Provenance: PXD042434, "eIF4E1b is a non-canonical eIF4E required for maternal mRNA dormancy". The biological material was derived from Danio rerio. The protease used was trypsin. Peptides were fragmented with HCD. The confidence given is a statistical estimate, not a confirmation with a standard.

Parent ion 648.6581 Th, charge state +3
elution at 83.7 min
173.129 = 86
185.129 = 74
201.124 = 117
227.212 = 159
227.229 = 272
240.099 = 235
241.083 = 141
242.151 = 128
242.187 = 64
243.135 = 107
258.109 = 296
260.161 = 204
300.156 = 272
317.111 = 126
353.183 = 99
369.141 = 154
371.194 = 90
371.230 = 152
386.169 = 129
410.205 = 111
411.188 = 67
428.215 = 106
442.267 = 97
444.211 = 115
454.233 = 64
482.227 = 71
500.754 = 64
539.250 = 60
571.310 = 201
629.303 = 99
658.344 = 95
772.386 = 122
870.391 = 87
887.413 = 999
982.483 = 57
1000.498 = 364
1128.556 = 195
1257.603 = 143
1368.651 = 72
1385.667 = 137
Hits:
1) KLEAESNDLQEQIADLQ (firm)
Mass error: +2.1 ppm | Bond coverage: 12 of 16 | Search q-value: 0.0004 | Protein: Myosin-11a isoform X1 (myh11a, A0A8M9QFE6) | Species: Danio rerio | Observed mass: 1942.952 Da
Fragment matches: 185.129 -> internal-IA | 240.099 -> internal-QE-H2O | 242.151 -> y2-H2O | 242.187 -> b2 | 243.135 -> y2-NH3 | 258.109 -> internal-QE | 260.161 -> y2 | 300.156 -> internal-IAD | 317.111 -> internal-SND | 353.183 -> internal-LQE-H2O | 371.194 -> internal-LQE | 371.230 -> b3 | 386.169 -> internal-QEQ | 428.215 -> y4-H2O | 442.267 -> b4 | 444.211 -> b8^2+ | 500.754 -> b9^2+ | 571.310 -> b5 | 629.303 -> b11^2+ | 658.344 -> b6 | 772.386 -> b7 | 870.391 -> b8-NH3 | 887.413 -> b8 | 982.483 -> b9-H2O | 1000.498 -> b9 | 1128.556 -> b10 | 1257.603 -> b11 | 1385.667 -> b12